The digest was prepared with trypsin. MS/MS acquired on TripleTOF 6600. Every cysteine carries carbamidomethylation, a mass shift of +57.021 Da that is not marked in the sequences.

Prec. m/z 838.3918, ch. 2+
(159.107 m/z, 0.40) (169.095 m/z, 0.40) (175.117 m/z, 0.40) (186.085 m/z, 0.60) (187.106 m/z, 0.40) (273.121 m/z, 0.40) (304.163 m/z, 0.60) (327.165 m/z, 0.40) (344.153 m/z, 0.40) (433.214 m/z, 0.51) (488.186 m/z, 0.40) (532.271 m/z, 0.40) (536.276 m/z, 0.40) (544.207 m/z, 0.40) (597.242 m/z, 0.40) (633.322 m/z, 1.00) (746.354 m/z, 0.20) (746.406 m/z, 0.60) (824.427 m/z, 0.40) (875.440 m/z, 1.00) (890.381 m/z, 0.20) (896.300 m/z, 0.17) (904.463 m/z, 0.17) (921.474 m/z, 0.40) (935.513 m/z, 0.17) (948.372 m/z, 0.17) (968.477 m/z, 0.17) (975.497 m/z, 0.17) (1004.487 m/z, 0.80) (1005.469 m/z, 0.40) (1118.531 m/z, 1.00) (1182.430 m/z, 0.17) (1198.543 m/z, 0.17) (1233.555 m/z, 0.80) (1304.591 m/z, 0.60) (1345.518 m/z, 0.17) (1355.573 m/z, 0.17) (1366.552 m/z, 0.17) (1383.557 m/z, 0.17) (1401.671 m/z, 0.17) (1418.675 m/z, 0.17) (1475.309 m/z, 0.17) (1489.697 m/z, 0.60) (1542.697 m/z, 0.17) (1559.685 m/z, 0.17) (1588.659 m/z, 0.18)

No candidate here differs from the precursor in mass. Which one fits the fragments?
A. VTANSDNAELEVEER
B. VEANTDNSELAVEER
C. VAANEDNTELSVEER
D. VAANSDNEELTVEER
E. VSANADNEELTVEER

Answer: E (VSANADNEELTVEER).

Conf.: near certain, 99%
Marked peaks: 169.095: b2-H2O, 175.117: y1, 187.106: b2, 304.163: y2, 344.153: internal SANA, 532.271: y4, 633.322: y5, 746.406: y6, 875.440: y7, 1004.487: y8, 1118.531: y9, 1233.555: y10, 1304.591: y11, 1355.573: b13-NH3, 1489.697: y13, 1559.685: y14-NH3